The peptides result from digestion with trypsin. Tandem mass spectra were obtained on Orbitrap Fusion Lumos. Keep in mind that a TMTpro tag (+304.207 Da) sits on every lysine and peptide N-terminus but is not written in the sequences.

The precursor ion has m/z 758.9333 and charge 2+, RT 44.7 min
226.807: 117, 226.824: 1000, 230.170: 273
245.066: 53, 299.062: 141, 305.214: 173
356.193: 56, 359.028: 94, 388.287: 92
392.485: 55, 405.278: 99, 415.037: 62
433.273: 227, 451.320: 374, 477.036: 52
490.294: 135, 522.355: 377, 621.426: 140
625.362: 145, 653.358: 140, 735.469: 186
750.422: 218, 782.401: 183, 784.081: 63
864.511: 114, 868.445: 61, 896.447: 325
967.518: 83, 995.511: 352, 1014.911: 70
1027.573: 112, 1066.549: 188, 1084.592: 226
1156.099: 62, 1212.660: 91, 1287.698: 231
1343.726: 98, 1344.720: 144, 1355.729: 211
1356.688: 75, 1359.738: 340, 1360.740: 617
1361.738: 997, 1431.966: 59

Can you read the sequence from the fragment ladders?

The precursor ion (m/z 758.9333, charge 2+) has a neutral mass of 1515.852 Da.

y series, read from the C-terminus, beginning at water plus a proton (19.018):
y1 451.320: +432.302 = K(+304.21)
y2 522.355: +71.035 = A
y3 621.426: +99.071 = V
y4 735.469: +114.043 = N
y5 864.511: +129.042 = E
y6 1027.573: +163.062 = Y
y7 1084.592: +57.019 = G
Delta mass, final y ion to intact peptide (MH+): 432.27 = Q with the terminal +304.21

Start at 1.007 (a proton) and follow the b series from the N-terminus:
b1 433.273: +432.266 = Q with the terminal +304.21
b2 490.294: +57.021 = G
b3 653.358: +163.064 = Y
b4 782.401: +129.043 = E
b5 896.447: +114.046 = N
b6 995.511: +99.064 = V
b7 1066.549: +71.038 = A
Gap from the last b ion to MH+ - H2O: 432.30 = K(+304.21)

For the matched peptide, QGYENVAK, the calculated mass is 1515.854 Da.

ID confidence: 0.99
What each peak is:
| m/z | ion |
|---|---|
| 305.214 | cleaved tag |
| 405.278 | a1 |
| 433.273 | b1 |
| 451.320 | y1 |
| 490.294 | b2 |
| 522.355 | y2 |
| 621.426 | y3 |
| 625.362 | a3 |
| 653.358 | b3 |
| 735.469 | y4 |
| 750.422 | p-NH3++ |
| 782.401 | b4 |
| 864.511 | y5 |
| 868.445 | a5 |
| 896.447 | b5 |
| 967.518 | a6 |
| 995.511 | b6 |
| 1027.573 | y6 |
| 1066.549 | b7 |
| 1084.592 | y7 |